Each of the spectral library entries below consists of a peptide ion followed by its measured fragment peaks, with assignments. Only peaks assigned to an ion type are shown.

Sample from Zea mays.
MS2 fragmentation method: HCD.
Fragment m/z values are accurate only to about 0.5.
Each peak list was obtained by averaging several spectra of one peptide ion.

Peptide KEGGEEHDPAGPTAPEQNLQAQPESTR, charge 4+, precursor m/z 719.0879
175.19/9 y1
276.30/11 y2
298.27/10 b3-NH3
355.22/27 b4-NH3
363.24/17 y3
492.37/11 y4
525.98/14 b10 2+
554.46/21 b11 2+
572.40/15 y10 2+ or y5-NH3
589.40/100 y5
590.37/37 y5 M+1
615.89/15 b18 3+
630.47/13 b6
644.54/24 b13-H2O 2+
653.51/22 b13 2+ or b19 3+
680.11/45 b14-H2O 2+
689.07/76 b14 2+
767.44/10 b7
788.46/82 y7
789.48/39 y7 M+1
802.18/27 b16 2+
882.45/32 b8
883.48/17 b8 M+1
899.55/13 y8-NH3
916.58/63 y8
917.52/29 y8 M+1
923.19/43 b18 2+
979.70/17 b19 2+
1029.62/14 y9
1143.63/10 y10
1376.67/19 b14
1377.66/16 b14 M+1
Match confidence: 99%

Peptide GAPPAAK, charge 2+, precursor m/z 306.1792
129.07/100 b2
147.08/91 y1
Match confidence: 90%

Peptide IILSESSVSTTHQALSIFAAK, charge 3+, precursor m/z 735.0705
147.15/21 y1
199.23/100 a2
218.27/17 y2
227.24/55 b2
289.22/15 y3
340.25/8 b3
436.31/18 y4
543.44/11 y10 2+
636.53/16 y6
692.47/13 b13 2+
737.71/11 y14 2+
749.60/11 y7
820.58/17 y8
824.66/32 y16 2+
829.42/13 b8
889.22/28 y17 2+
931.53/9 y9-NH3
932.71/74 y18 2+
948.68/14 y9
989.29/92 y19 2+
1045.79/10 y20 2+
1085.60/29 y10
1086.54/11 y10 M+1
1186.78/11 y11
1187.78/9 y11 M+1
1287.80/13 y12
1374.84/23 y13
1375.91/12 y13 M+1
Match confidence: 99%

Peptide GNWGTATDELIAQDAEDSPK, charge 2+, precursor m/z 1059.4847
226.28/6 y2-H2O
244.17/24 y2
397.24/8 b4-H2O
398.21/12 b4-NH3
569.33/8 b6-H2O
575.33/12 y5
670.42/11 b7-H2O
671.35/11 b7-NH3
688.50/6 b7
743.44/6 y7-H2O
761.42/29 y7
762.46/11 y7 M+1
889.51/24 y8
890.50/14 y8 M+1
914.47/4 b9-H2O
915.48/6 b9-NH3
942.55/7 y9-H2O
943.54/8 y9-NH3
960.51/100 y9
961.52/52 y9 M+1
1027.56/6 b10-H2O
1028.60/8 b10-NH3
1073.61/47 y10
1074.59/23 y10 M+1
1140.58/5 b11-H2O
1186.68/26 y11
1187.68/16 y11 M+1
1315.71/19 y12
1316.79/12 y12 M+1
1430.81/29 y13
1431.76/19 y13 M+1
1531.81/33 y14
1532.73/21 y14 M+1
1602.90/17 y15
1703.84/9 y16
Match confidence: 99%